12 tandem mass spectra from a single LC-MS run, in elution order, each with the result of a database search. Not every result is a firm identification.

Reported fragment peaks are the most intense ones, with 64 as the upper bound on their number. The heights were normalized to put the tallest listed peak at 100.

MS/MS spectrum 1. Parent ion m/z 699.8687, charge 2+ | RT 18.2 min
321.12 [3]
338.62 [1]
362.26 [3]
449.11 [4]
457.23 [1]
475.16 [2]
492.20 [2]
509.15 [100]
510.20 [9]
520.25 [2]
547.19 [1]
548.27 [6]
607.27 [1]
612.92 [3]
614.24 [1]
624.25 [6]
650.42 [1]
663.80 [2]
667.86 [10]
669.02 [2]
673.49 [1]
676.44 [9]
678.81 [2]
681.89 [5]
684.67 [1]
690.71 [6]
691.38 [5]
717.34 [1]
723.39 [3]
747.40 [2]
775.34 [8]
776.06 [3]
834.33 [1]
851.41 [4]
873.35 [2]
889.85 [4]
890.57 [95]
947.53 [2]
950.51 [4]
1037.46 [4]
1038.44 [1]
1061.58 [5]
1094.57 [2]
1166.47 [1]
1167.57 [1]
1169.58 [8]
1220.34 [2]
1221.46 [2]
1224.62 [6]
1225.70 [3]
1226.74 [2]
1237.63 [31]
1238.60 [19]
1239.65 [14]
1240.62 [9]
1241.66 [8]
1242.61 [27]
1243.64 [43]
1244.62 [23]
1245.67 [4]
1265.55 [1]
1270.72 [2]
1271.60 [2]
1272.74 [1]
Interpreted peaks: y4 at 509.15 | y5 +D at 624.25 | y6 +V at 723.39 | y7 +Q at 851.41 | y8 +V at 950.51 | y9 +S at 1037.46 | b1 +[+304.2071]-G at 362.26 | b2 +S at 449.11 | b3 +V at 548.27 | b4 +Q at 676.44 | b5 +V at 775.34 | b6 +D at 890.57 | b7 +G at 947.53 | b8 +N at 1061.58 | b9 +Y at 1224.62 | y2-NH3 at 321.12 | y4-NH3 at 492.20 | y4 M+1 at 510.20 | y9 M+1 at 1038.44 | b9 M+1 at 1225.70
Sequence: [+304.2071]-GSVQVDGNYR, probability 99%
Mods: a TMTpro tag on the N-terminus | Mass error: +0.3 ppm | Share of listed intensity explained: 51% | Cleavages seen: 9 of 9

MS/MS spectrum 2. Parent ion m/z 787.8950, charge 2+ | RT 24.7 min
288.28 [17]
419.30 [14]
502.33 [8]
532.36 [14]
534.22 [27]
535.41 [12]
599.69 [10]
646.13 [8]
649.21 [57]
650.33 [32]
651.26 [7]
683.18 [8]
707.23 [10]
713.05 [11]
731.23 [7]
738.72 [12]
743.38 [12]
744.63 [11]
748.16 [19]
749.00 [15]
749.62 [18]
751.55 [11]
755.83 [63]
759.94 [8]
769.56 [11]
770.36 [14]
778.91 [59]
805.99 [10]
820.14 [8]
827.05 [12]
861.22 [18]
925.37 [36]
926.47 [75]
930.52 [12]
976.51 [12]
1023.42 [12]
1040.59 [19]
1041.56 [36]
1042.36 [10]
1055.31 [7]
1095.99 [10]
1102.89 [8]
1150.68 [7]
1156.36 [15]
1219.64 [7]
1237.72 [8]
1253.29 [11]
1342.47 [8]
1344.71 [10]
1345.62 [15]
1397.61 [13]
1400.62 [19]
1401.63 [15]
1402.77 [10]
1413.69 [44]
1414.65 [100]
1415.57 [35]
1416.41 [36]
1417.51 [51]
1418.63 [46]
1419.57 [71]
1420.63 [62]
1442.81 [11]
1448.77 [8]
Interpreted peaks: y6 at 827.05 | y7 +V at 926.47 | y8 +E at 1055.31 | b3 +[+304.2071]-TNE at 649.21 | b4 +V at 748.16 | b8 at 1253.29 | b9 +F at 1400.62 | b2-H2O at 502.33 | b4-NH3 at 731.23 | p-H2O^2+ at 778.91 | b3 M+1 at 650.33 | b9 M+1 at 1401.63
Sequence: [+304.2071]-TNEVTM[+15.9949]QEFR, probability 70%; else [+304.2071]-NDDVINSSSYR via the M+1 peak, probability 10%; else other, probability 20%
More than one peptide fits the precursor and some of the fragments.

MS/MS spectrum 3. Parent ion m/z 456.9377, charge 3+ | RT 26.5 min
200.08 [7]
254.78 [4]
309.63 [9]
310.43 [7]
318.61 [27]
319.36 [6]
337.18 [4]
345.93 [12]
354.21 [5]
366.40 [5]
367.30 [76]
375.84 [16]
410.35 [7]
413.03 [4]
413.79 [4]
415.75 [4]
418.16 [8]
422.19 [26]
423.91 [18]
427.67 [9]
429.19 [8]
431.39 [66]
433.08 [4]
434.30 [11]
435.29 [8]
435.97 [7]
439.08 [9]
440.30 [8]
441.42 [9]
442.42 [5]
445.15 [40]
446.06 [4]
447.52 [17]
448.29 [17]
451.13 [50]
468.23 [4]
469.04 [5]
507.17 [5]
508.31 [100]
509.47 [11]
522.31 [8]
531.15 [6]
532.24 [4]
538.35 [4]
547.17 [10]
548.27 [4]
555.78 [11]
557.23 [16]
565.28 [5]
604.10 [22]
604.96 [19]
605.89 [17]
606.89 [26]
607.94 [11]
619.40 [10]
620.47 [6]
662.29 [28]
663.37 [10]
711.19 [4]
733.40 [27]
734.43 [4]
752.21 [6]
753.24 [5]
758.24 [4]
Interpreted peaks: y2 +GK[+304.2071] at 508.31 | y4^2+ +AQ at 354.21 | y6^2+ +ID at 468.23 | b2 +[+304.2071]-EI at 547.17 | b3 +D at 662.29 | b4 +A at 733.40 | b4^2+ at 367.30 | b5^2+ +Q at 431.39 | b5-H2O^2+ at 422.19 | b1 or y1-NH3 at 434.30 | y2 M+1 at 509.47 | b2 M+1 at 548.27 | b3 M+1 at 663.37 | b4 M+1 at 734.43
Sequence: [+304.2071]-EIDAQGK[+304.2071], probability 99%
Mods: a TMTpro tag on the N-terminus and a TMTpro tag on K7 | Mass error: +0.5 ppm | Share of listed intensity explained: 42% | Cleavages seen: 5 of 6

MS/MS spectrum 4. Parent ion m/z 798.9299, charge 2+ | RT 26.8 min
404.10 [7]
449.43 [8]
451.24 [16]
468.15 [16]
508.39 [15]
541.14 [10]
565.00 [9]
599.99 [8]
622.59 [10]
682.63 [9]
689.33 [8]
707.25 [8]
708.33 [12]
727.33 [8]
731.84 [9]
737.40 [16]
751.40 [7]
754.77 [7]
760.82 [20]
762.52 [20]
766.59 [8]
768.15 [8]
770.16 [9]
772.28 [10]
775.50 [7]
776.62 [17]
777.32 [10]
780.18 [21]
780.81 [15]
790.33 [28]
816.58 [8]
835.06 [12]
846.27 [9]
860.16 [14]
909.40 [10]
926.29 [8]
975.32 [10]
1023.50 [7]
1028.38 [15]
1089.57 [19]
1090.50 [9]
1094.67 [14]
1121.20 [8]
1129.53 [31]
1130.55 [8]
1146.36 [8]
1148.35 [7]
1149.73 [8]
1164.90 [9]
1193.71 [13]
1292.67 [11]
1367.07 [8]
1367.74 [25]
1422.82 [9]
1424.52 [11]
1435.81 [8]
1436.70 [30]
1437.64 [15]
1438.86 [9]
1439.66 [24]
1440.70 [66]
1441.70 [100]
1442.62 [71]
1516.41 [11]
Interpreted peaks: none made
Sequence: unidentified

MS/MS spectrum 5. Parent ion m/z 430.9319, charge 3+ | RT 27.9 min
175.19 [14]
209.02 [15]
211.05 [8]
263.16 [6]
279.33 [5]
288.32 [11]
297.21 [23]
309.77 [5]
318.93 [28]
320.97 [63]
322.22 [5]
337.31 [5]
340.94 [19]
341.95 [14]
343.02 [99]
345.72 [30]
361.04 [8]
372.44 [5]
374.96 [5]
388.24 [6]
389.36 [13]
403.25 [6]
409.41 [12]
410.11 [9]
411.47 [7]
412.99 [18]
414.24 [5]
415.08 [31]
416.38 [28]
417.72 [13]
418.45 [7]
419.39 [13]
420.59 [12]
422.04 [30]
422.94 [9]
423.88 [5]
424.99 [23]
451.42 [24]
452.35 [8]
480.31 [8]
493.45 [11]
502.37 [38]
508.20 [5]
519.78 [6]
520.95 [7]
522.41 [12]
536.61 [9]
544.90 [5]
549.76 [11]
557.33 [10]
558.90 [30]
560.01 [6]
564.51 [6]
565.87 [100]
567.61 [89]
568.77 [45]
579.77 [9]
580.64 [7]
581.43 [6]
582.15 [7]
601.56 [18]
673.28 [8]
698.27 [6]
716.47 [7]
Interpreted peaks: y1 +R at 175.19 | y2 +L at 288.32 | y3 +T at 389.36 | y5 +VI at 601.56 | y6 +D at 716.47 | b1 +[+304.2071]-N at 419.39 | b3^2+ +RD at 345.72 | b7^2+ at 558.90 | b6-H2O^2+ at 493.45 | b6^2+ or y4 at 502.37 | p-H2O^3+ at 424.99
Sequence: [+304.2071]-NRDVITLR, probability 99%
Mods: a TMTpro tag on the N-terminus | Mass error: -0.1 ppm | Share of listed intensity explained: 19% | Cleavages seen: 6 of 7

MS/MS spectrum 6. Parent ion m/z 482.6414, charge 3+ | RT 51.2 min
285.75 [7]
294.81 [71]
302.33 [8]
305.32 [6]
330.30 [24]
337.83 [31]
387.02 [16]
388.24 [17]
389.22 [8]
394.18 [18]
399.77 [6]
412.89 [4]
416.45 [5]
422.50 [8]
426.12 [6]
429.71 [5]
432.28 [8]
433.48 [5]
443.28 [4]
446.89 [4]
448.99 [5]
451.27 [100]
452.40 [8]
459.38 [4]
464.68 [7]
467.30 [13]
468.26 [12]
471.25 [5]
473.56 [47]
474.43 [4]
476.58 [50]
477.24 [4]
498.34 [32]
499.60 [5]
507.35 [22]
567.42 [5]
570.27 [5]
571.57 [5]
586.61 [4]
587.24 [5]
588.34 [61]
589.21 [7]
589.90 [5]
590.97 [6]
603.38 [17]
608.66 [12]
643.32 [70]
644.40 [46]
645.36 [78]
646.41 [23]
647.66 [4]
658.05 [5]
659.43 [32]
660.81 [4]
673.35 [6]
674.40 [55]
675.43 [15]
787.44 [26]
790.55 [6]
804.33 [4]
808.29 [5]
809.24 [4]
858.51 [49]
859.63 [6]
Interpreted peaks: y1 +K[+304.2071] at 451.27 | y2 +H at 588.34 | y2^2+ at 294.81 | y3 +A at 659.43 | y3^2+ at 330.30 | y4^2+ +L at 387.02 | y6^2+ +LQ at 507.35 | b3 +[+304.2071]-QLQ at 674.40 | b4 +L at 787.44 | b4^2+ at 394.18 | b5 +A at 858.51 | b5^2+ at 429.71 | b6^2+ +H at 498.34 | p-H2O^3+ at 476.58 | y1 M+1 at 452.40 | y2 M+1 at 589.21 | b3 M+1 at 675.43 | b5 M+1 at 859.63
Sequence: [+304.2071]-QLQLAHK[+304.2071], probability 60%; else [+304.2071]-QLQLHAK[+304.2071], probability 15%; else other, probability 25%
The peaks leave doubt about the order of one residue pair.

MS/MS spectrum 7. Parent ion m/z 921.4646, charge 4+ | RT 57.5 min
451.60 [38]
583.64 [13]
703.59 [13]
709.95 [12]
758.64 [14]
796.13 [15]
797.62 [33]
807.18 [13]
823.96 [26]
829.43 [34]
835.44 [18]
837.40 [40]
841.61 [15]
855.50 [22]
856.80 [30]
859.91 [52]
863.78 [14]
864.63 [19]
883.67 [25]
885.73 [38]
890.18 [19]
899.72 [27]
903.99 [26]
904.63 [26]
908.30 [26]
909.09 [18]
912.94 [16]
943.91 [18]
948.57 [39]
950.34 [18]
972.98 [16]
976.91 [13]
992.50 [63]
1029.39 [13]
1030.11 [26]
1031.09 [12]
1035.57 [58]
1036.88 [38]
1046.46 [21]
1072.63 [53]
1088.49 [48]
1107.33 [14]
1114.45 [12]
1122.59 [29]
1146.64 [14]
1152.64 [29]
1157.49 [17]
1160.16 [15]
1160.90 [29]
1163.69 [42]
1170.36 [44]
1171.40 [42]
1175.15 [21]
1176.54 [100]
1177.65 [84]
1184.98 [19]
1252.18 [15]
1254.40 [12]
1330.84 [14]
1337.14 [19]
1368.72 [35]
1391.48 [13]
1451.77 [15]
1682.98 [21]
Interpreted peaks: none made
Sequence: no reliable match

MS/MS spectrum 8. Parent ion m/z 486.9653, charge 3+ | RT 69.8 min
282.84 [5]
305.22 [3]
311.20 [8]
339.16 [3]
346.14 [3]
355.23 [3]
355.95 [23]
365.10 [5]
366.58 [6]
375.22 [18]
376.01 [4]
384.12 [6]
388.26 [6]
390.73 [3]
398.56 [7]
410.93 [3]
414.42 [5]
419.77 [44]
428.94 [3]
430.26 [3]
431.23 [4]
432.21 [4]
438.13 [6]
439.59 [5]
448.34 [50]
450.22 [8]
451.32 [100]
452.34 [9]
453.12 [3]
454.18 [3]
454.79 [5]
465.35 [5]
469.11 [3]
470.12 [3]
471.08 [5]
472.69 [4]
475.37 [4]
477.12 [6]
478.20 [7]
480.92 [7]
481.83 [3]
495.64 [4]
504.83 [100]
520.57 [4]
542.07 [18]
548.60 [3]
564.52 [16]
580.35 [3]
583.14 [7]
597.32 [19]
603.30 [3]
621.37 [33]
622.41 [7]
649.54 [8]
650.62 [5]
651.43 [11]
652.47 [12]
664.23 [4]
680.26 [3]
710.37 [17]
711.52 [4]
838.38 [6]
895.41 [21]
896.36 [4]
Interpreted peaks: y1 +K[+304.2071] at 451.32 | y2 +L at 564.52 | y3 +G at 621.37 | y4^2+ +Q at 375.22 | b2 +[+304.2071]-EY at 597.32 | b3 +I at 710.37 | b3^2+ at 355.95 | b4 +Q at 838.38 | b4^2+ at 419.77 | b5 +G at 895.41 | b5^2+ at 448.34 | b6^2+ +L at 504.83 | y1 M+1 at 452.34 | y3 M+1 at 622.41 | b3 M+1 at 711.52 | b5 M+1 at 896.36
Sequence: [+304.2071]-EYIQGLK[+304.2071], probability 98%
Mods: a TMTpro tag on the N-terminus and a TMTpro tag on K7 | Mass error: +0.1 ppm | Share of listed intensity explained: 66% | Cleavages seen: 5 of 6

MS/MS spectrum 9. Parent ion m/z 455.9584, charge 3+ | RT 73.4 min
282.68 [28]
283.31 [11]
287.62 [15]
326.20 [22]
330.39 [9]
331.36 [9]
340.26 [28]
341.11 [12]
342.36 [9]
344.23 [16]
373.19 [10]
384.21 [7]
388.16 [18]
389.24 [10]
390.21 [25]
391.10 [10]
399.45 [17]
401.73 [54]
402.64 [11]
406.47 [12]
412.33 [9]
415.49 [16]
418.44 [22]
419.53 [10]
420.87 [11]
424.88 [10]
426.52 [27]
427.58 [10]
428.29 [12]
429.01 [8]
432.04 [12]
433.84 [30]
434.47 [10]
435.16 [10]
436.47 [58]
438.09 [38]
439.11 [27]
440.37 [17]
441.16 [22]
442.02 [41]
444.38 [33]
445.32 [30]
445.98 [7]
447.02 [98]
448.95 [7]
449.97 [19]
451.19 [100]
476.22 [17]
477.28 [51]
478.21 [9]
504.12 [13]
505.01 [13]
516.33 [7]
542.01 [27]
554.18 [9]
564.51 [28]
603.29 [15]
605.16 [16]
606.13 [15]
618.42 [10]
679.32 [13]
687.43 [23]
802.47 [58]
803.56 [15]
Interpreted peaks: y1 +K[+304.2071] at 451.19 | y2 +L at 564.51 | b2 +[+304.2071]-TA at 477.28 | b4 +PL at 687.43 | b4^2+ at 344.23 | b5 +D at 802.47 | b5^2+ at 401.73 | b2 M+1 at 478.21 | b5 M+1 at 803.56
Sequence: [+304.2071]-TAPLDLK[+304.2071], probability 95%
Mods: a TMTpro tag on the N-terminus and a TMTpro tag on K7 | Mass error: +0.7 ppm | Share of listed intensity explained: 26% | Cleavages seen: 4 of 6

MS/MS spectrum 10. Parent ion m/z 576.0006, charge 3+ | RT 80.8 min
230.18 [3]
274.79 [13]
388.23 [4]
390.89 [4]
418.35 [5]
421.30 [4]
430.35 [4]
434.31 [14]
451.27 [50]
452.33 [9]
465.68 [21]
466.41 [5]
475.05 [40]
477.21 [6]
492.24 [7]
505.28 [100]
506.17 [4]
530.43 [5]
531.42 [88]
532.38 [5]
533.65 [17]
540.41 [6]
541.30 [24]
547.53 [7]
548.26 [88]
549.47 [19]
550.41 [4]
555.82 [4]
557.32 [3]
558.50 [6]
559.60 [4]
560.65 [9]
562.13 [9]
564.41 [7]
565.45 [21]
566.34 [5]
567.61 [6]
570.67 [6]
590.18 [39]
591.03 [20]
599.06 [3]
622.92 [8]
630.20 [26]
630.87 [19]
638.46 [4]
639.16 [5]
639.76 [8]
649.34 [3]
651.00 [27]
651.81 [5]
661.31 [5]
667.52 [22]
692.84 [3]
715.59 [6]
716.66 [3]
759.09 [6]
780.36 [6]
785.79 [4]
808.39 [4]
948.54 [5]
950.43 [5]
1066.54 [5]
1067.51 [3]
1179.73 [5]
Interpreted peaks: y3 +IYR at 451.27 | y4 +P at 548.26 | y4^2+ at 274.79 | y5 +L at 661.31 | b1 +[+304.2071]-E at 434.31 | b2 +A at 505.28 | b8^2+ at 533.65 | b9^2+ +L at 590.18 | y3 M+1 at 452.33 | b2 M+1 at 506.17
Sequence: [+304.2071]-EAGIVFGSLPIYR, probability 95%
Mods: a TMTpro tag on the N-terminus | Mass error: +0.8 ppm | Share of listed intensity explained: 38% | Cleavages seen: 5 of 12

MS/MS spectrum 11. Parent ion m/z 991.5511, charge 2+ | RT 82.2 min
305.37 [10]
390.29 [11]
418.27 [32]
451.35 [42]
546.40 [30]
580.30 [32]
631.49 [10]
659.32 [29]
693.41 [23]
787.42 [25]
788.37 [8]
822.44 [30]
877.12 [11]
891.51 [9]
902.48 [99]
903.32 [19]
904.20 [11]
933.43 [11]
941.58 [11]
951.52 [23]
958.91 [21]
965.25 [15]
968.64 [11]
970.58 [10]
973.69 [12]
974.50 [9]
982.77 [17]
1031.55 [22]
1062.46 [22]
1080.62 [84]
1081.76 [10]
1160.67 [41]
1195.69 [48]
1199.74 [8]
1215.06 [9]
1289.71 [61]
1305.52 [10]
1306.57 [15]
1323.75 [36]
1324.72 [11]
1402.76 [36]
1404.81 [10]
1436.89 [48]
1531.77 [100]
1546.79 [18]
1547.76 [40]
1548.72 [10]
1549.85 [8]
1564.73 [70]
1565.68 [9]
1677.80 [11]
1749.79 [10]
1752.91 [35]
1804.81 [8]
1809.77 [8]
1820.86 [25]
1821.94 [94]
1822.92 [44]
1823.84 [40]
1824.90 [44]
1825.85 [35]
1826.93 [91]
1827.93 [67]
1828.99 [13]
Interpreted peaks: y1 +K[+304.2071] at 451.35 | y2 +E at 580.30 | y3 +L at 693.41 | y4 +E at 822.44 | y5 +E at 951.52 | y6 +E at 1080.62 | y7 +D at 1195.69 | y8 +Q at 1323.75 | y9 +L at 1436.89 | y10 +Q at 1564.73 | b1 +[+304.2071]-I at 418.27 | b2 +Q at 546.40 | b3 +L at 659.32 | b4 +Q at 787.42 | b5 +D at 902.48 | b6 +E at 1031.55 | b7 +E at 1160.67 | b8 +E at 1289.71 | b9 +L at 1402.76 | b10 +E at 1531.77 | y8-NH3 at 1306.57 | y10-H2O at 1546.79 | a1 at 390.29 | a3 at 631.49 | p-H2O^2+ at 982.77 | b4 M+1 at 788.37 | b5 M+1 at 903.32 | y6 M+1 at 1081.76 | y8 M+1 at 1324.72 | y10 M+1 at 1565.68
Sequence: [+304.2071]-IQLQDEEELEK[+304.2071], probability 99%
Mods: a TMTpro tag on the N-terminus and a TMTpro tag on K11 | Mass error: +0.6 ppm | Share of listed intensity explained: 57% | Cleavages seen: 10 of 10

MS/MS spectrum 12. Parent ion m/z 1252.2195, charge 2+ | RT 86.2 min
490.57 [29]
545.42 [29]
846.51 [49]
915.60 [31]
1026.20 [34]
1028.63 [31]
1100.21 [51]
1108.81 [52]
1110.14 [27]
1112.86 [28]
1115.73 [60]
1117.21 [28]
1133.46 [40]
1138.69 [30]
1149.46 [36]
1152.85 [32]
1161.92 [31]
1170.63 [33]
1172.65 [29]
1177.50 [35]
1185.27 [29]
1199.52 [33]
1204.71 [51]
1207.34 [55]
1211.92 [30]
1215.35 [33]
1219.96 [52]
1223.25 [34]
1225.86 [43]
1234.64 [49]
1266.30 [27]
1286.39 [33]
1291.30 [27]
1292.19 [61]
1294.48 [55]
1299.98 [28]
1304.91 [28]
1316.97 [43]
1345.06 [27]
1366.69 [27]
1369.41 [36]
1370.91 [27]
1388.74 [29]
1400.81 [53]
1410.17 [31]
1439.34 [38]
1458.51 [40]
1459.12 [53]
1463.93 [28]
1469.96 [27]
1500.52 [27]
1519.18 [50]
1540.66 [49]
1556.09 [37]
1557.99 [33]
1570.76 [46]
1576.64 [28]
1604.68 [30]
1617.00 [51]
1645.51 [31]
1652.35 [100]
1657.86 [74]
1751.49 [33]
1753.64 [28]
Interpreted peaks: y5 at 545.42 | y9 at 915.60 | y10 +L at 1028.63 | y11 +S at 1115.73 | y17 at 1657.86 | b5 at 846.51 | b9 at 1204.71 | b11 +LA at 1388.74 | y14 or b11-H2O at 1370.91
Sequence: [+304.2071]-IISLDASEALASLGVVDVVTAR, probability 90%
Mods: a TMTpro tag on the N-terminus | Mass error: +0.6 ppm | Share of listed intensity explained: 16% | Cleavages seen: 6 of 21

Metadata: The sample comes from Mus musculus. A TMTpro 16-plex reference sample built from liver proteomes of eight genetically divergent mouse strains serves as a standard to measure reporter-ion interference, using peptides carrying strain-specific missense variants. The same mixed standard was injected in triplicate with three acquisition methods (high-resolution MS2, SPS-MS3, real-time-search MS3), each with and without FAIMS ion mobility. Recorded for this sample: material: liver; mixed channels: liver from 8 mouse strains (129S1/SvImJ, A/J, C57BL/6J, CAST/EiJ, NOD/ShiLtJ, NZO/HlLtJ, PWK/PhJ, WSB/EiJ). Digestion was done with trypsin. Tandem mass spectra were obtained on Orbitrap Eclipse by means of CID fragmentation. Fragment masses are of low resolution, good to about 0.5 m/z.